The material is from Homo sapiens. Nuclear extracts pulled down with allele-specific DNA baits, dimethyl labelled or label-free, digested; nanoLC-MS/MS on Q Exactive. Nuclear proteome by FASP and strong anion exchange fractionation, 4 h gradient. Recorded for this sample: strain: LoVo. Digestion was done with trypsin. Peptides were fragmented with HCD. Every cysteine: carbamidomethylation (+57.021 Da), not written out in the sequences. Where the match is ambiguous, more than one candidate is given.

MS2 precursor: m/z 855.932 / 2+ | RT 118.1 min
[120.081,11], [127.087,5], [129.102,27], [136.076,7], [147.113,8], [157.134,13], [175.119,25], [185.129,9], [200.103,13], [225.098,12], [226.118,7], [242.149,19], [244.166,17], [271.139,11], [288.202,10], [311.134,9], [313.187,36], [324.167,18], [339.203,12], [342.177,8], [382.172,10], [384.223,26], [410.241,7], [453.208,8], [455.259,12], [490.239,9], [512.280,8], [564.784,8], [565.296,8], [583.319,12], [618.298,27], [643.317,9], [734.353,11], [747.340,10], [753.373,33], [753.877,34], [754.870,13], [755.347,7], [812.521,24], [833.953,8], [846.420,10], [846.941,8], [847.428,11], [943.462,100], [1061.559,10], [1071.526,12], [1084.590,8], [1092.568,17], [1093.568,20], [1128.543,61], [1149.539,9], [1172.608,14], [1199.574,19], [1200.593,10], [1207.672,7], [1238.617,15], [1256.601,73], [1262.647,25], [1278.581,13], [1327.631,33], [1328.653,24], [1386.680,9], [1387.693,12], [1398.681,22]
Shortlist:
#1 ALQAAGAGQPVEGAWER 0.99
Elemental formula: C74H115N23O24; Calculated monoisotopic mass: 1709.8485 Da; Share of listed intensity explained: 57%; Bond coverage: 13 of 16; Protein: Uncharacterized protein C2orf72 (C2orf72, A6NCS6); Neutral mass: 1709.849 Da; Stretches of unproven order: A1-L2, G13-A14, W15-E16
Peak identities: 157.134 is a(2); 175.119 is y(1); 185.129 is b(2); 200.103 is internal QA; 226.118 is internal QP; 242.149 is internal LQ; 271.139 is internal QAA; 313.187 is b(3); 384.223 is b(4); 455.259 is b(5); 490.239 is y(3); 512.280 is b(6); 564.784 is y(10)²⁺; 583.319 is b(7); 618.298 is y(5); 747.340 is y(6); 754.870 is y(15)-H2O²⁺; 755.347 is y(15)-NH3²⁺; 846.420 is y(7); 847.428 is prec-NH3²⁺; 943.462 is y(8); 1071.526 is y(9); 1093.568 is b(12); 1128.543 is y(10); 1199.574 is y(11); 1256.601 is y(12); 1327.631 is y(13); 1398.681 is y(14)